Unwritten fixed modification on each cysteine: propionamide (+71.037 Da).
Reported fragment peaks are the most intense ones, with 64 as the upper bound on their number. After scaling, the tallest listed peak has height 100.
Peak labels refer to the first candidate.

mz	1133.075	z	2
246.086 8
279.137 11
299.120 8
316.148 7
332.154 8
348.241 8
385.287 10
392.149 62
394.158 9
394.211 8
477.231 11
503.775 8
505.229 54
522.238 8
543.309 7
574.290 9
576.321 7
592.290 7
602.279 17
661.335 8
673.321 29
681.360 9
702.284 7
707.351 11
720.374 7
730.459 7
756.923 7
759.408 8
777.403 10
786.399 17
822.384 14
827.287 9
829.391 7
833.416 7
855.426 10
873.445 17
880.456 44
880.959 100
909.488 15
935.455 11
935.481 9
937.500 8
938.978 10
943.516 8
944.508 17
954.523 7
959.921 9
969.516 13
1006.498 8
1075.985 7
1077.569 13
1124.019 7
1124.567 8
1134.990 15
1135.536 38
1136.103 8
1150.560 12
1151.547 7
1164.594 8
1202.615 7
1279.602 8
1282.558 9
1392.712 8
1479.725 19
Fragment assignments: 707.351 is y7, 822.384 is y8 +D, 935.455 is y9 +L, 1006.498 is y10 +A, 1150.560 is y12 +SG, 1279.602 is y13 +Q[+0.9840], 1392.712 is y14 +L, 1479.725 is y15 +S, 880.959 is y18++ +PAL, 937.500 is y19++ +L, 392.149 is b3 +DEF, 505.229 is b4 +L, 602.279 is b5 +P, 673.321 is b6 +A, 786.399 is b7 +L, 873.445 is b8 +S, 1202.615 is b11 +LQ[+0.9840]S, 855.426 is b8-H2O, 574.290 is a5, 1124.567 is p-NH3++
ID: DEFLPALSLQ[+0.9840]SGALDGSSESLK - 0.95
Modifications: deamidation on Q10
Monoisotopic mass: 2264.1060 Da
Intensity explained: 49%
Backbone bonds with an ion: 13 of 21
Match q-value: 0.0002
Organism: Homo sapiens
Observed mass: 2264.135 Da

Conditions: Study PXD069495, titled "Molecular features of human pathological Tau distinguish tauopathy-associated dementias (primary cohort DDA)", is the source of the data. The sample was prepared from Homo sapiens. Recorded for this sample: material: cerebral cortex; clinical group: chronic traumatic encephalopathy; extract: sarkosyl-insoluble fraction. The protease used was trypsin. Instrument = timsTOF Pro.